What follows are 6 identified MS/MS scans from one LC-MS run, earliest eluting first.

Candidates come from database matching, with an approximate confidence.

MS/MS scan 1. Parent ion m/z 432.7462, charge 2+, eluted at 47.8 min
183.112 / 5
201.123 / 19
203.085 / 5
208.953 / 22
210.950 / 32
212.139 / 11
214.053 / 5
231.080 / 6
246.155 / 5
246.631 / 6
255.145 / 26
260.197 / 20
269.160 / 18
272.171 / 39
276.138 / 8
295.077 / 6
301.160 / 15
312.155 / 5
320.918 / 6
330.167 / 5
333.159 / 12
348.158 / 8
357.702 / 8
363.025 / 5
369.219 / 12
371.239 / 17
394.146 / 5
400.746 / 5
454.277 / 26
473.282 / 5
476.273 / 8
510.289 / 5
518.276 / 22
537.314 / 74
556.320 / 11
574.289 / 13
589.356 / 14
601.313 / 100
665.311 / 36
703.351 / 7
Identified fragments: 260.20 y2 | 476.27 y4 | 589.36 y5 | 276.14 b2 | 212.14 b2-64 | 400.75 precursor-64^2
Call: M[Oxidation]KLSELK
Est. probability: 0.85
Likely interfering peptide: SIM[Oxidation]M[Oxidation]VPR, 2+, precursor 433.22. Ions: 201.12 b2 | 272.17 y2 | 348.16 b3 | 371.24 y3 | 518.28 y4 | 665.31 y5

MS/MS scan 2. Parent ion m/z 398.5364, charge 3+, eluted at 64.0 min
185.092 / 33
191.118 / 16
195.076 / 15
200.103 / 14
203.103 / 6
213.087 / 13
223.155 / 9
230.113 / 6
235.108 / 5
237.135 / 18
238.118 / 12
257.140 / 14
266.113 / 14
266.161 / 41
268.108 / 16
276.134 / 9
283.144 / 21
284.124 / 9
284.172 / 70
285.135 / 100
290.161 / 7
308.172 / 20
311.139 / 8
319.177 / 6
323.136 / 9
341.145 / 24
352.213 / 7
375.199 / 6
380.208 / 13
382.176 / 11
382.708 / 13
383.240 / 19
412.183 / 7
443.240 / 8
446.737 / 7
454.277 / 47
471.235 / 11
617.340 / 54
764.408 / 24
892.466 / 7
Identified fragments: 284.17 y2 | 383.24 y3 | 454.28 y4 | 617.34 y5 | 764.41 y6 | 382.71 y6^2 | 892.47 y8 | 446.74 y8^2 | 266.16 y2-18 | 213.09 b2-18 | 284.12 b3-18 | 341.15 b4-18 | 412.18 b5-18 | 203.10 a2 | 200.10 internal AGA | 230.11 internal TAG | 235.11 internal YA | 237.14 internal VH | 276.13 internal GAF | 283.14 internal FY-28 | 308.17 internal AVH | 311.14 internal FY | 382.18 internal AFY | 471.24 internal YAVH
Call: ETAGAFYAVHK
Est. probability: 0.99

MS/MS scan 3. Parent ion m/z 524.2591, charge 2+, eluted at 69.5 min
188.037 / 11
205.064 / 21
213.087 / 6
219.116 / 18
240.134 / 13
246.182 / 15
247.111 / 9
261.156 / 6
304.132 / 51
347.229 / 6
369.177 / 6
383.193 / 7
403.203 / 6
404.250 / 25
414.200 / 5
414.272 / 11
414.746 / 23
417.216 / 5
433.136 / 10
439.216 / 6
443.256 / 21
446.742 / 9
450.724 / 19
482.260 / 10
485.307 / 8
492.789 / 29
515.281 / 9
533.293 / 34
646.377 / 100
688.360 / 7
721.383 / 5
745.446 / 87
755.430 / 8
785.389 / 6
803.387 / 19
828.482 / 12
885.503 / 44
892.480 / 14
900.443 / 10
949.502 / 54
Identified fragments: 261.16 y2 | 688.36 y6 | 803.39 y7 | 900.44 y8 | 450.72 y8^2
Call: FPDANLENK
Est. probability: 0.90
Likely interfering peptide: VGM[Oxidation]VLEGTVK, 2+, precursor 524.79. Ions: 246.18 y2 | 304.13 b3 | 347.23 y3 | 403.20 b4 | 404.25 y4 | 533.29 y5 | 646.38 y6 | 745.45 y7 | 892.48 y8 | 949.50 y9

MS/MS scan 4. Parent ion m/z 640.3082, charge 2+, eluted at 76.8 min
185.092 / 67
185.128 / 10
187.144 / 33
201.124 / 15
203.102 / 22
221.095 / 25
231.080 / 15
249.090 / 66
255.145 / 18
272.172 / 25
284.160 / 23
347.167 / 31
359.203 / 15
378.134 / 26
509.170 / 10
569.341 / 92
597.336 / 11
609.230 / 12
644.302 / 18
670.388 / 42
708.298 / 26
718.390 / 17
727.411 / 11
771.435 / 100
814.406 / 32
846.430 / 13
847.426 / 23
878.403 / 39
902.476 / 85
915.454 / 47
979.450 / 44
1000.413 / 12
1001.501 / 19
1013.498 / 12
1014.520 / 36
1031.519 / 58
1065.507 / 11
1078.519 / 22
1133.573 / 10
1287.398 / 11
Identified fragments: 272.17 y2 | 359.20 y3 | 569.34 y5 | 670.39 y6 | 771.44 y7 | 902.48 y8 | 1031.52 y9 | 249.09 b2 | 378.13 b3 | 509.17 b4 | 255.15 y2-17 | 1013.50 y9-18 | 185.09 b2-64 | 231.08 b2-18 | 221.10 a2 | 201.12 internal LS
Call: M[Oxidation]TEMTTPLSPR
Est. probability: 0.90
Likely interfering peptide: TTVTGLVM[Oxidation]DGDR, 2+, precursor 640.81. Ions: 203.10 b2 | 347.17 y3 | 609.23 y5 | 708.30 y6 | 878.40 y8 | 979.45 y9 | 1078.52 y10

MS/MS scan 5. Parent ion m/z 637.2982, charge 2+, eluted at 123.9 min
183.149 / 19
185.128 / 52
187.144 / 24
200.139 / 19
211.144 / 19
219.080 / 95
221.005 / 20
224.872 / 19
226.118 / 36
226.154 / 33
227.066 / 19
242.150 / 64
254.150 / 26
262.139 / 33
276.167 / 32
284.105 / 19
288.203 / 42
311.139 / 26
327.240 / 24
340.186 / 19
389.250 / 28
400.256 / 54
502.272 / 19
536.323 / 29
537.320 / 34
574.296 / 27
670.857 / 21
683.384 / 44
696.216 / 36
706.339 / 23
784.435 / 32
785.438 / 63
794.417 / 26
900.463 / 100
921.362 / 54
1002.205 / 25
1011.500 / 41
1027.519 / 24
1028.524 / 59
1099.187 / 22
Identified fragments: 276.17 y2 | 389.25 y3 | 536.32 y4 | 683.38 y5 | 784.44 y6 | 1027.52 y8 | 219.08 a2
Call: DMQDTFFITR
Est. probability: 0.99

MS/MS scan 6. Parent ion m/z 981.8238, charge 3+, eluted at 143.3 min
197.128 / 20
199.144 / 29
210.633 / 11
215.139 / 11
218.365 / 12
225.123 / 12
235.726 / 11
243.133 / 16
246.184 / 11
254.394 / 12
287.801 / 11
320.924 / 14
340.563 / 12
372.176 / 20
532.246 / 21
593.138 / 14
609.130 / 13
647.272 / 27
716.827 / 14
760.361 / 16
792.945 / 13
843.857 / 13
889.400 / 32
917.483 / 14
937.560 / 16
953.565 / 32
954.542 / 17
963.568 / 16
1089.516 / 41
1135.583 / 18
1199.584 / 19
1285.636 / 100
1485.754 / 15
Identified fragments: 532.25 y4 | 647.27 y5 | 760.36 y6 | 889.40 y7 | 1089.52 y9 | 1285.64 y11 | 1485.75 y13 | 199.14 b2 | 197.13 internal VP | 215.14 internal IT | 225.12 internal IE-18 | 243.13 internal IE
Call: VVMLSAEDEENKITVPVSIELDENNR
Est. probability: 0.90

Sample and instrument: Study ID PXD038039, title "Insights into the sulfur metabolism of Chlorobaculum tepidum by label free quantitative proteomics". In terms of species, the sample is from Chlorobaculum tepidum TLS. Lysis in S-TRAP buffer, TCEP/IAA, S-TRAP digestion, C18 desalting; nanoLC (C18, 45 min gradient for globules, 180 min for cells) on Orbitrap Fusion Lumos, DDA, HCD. The sample: material: whole cell lysate; time: 40 hours post incubation. For digestion, trypsin was used. Spectra were acquired by HCD fragmentation.